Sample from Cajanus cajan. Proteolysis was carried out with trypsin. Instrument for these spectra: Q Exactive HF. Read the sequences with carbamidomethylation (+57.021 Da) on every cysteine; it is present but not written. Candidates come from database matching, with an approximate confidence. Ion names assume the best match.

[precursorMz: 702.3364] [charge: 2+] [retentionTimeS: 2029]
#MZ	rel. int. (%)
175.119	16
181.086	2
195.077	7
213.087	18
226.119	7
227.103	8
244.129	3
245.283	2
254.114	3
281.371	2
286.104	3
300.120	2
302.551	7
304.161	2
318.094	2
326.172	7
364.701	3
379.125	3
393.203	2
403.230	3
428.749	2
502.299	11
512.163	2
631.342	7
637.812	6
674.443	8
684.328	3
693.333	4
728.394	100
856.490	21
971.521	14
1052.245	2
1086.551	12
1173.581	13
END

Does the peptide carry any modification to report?
Yep: acetylation on the N-terminus.

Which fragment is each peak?
y1 +R	175.119
y2 +E	304.161
y3 +V	403.230
y4 +V	502.299
y5 +E	631.342
y6 +P	728.394
y6^2	364.701
y7 +K	856.490
y7^2	428.749
y8 +D	971.521
y9 +D	1086.551
y10 +S	1173.581
y11^2 +T	637.812
b2-18	213.087
b3-18	300.120
parent-18^2	693.333
int. PE	227.103
int. DK	244.129
int. SDD	318.094
int. PEV	326.172

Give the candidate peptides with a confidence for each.
1. [Acetyl]-STSDDKPEVVER, 99%

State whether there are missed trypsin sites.
It has none.

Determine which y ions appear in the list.
y1, y2, y3, y4, y5, y6, y7, y8, y9, y10 and y11.

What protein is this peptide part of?
Desiccation protectant protein Lea14 isogeny (KK1_005840, A0A151U1R0), residues 2 to 13.

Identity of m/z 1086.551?
m/z 1086.551 is y9: the last 9 residues (DDKPEVVER), charge 1+.